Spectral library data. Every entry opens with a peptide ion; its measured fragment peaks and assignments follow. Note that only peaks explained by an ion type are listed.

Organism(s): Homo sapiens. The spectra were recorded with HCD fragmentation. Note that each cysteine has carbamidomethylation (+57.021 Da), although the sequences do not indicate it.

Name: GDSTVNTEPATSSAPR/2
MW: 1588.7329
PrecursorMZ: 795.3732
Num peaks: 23
102.055 4 immonium E
169.097 4 PA internal
173.056 7 b2
173.128 5 TV-CO internal
175.119 13 y1
186.123 3 VN-CO internal
201.122 4 TV internal
214.118 3 VN internal
216.098 5 NT internal
242.077 4 b3-H2O
255.144 4 y2-NH3
270.145 6 PAT internal
272.171 11 y2
343.123 21 b4-H2O
361.135 4 b4
393.711 4 y8++
442.190 4 b5-H2O
517.271 5 y5
786.411 100 y8
915.447 24 y9
1016.498 23 y10
1113.513 11 y11-NH3
1130.540 50 y11
Assignment confidence: very strong

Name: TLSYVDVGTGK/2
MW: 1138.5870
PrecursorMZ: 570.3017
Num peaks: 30
147.113 4 y1
173.128 2 LS-CO internal
186.124 1 y2-H2O
187.110 2 y2-NH3
187.144 100 a2
201.122 2 LS internal
204.134 5 y2
215.103 1 VD internal
215.139 25 b2
223.107 11 SY-CO internal
251.102 6 SY internal
284.160 7 b3-H2O
302.171 5 b3
305.181 6 y3
344.192 3 y4-H2O
350.171 2 SYV internal
362.203 19 y4
443.260 2 y5-H2O
454.229 1 y9-H2O++
461.271 17 y5
465.195 5 SYVD internal
558.290 2 y6-H2O
559.277 1 y6-NH3
576.298 21 y6
657.355 1 y7-H2O
675.367 24 y7
838.430 17 y8
907.452 5 y9-H2O
925.461 82 y9
1038.549 1 y10
Assignment confidence: very strong

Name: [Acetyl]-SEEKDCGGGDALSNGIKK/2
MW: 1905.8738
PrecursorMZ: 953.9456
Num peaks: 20
102.055 17 a1
129.102 100 y1-H2O
130.049 7 b1
147.112 12 y1
241.081 20 b2-H2O
257.196 3 y2-H2O
259.092 13 b2
275.208 27 y2
370.126 3 b3-H2O
445.310 4 y4
559.353 4 y5
613.243 5 b5-H2O
631.253 21 b5
646.384 6 y6
760.380 5 y15++
830.498 13 y8
944.928 6 precursor-H2O++
1116.593 7 y12
1276.617 11 y13
1391.630 19 y14
Assignment confidence: very strong

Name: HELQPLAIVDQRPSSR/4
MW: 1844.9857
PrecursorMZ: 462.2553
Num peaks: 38
110.072 10 immonium H
157.134 6 LA-CO internal
175.120 3 y1
183.150 9 PL-CO internal
185.129 4 LA internal
211.145 2 PL internal
239.115 1 a2
249.098 1 b2-H2O
254.631 11 b4++
267.110 11 b2
282.181 2 PLA internal
303.156 8 b5++
356.696 4 y6-H2O++
357.190 3 y6-NH3++
362.184 9 b3-H2O
365.703 66 y6++
380.195 10 b3
423.217 7 y7++
446.238 11 y4
446.924 3 y12+++
472.752 22 y8++
480.259 4 a4
491.230 2 b4-NH3
508.254 74 b4
520.781 1 y9-NH3++
529.294 32 y9++
555.802 1 y10-H2O++
556.302 3 y10-NH3++
564.813 100 y10++
621.356 13 y11++
669.883 10 y12++
670.381 10 y12++ isotope
713.373 2 y6-NH3
718.389 3 b6
772.407 1 b7-NH3
789.436 4 b7
828.399 6 y7-NH3
927.465 5 y8-NH3
Assignment confidence: very strong